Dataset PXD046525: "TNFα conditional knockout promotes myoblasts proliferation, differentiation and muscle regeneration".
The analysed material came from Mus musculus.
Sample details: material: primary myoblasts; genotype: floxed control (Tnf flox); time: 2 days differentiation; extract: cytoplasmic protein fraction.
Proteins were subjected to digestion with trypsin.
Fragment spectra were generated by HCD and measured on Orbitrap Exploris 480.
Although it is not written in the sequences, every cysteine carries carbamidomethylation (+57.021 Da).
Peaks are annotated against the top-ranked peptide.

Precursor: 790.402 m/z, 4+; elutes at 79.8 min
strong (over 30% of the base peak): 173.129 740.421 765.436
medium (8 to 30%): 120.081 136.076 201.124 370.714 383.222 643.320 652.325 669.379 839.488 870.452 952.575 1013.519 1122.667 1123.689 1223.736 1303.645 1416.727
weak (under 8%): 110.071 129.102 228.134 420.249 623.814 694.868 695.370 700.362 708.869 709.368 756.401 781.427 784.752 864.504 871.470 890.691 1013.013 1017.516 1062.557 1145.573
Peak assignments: 110.07 [immonium H]; 120.08 [immonium F]; 136.08 [immonium Y]; 173.13 [a2]; 201.12 [b2]; 383.22 [y7++]; 765.44 [y7]; 784.75 [y21+++]; 864.50 [y8]; 1013.01 [y18++]; 1013.52 [y18++ isotope]; 1062.56 [y19++]
Candidate: TVESYVQEVVGQDKPVFMEEVPLAHTAR
Confidence: 0.60
Measured neutral mass: 3157.579 Da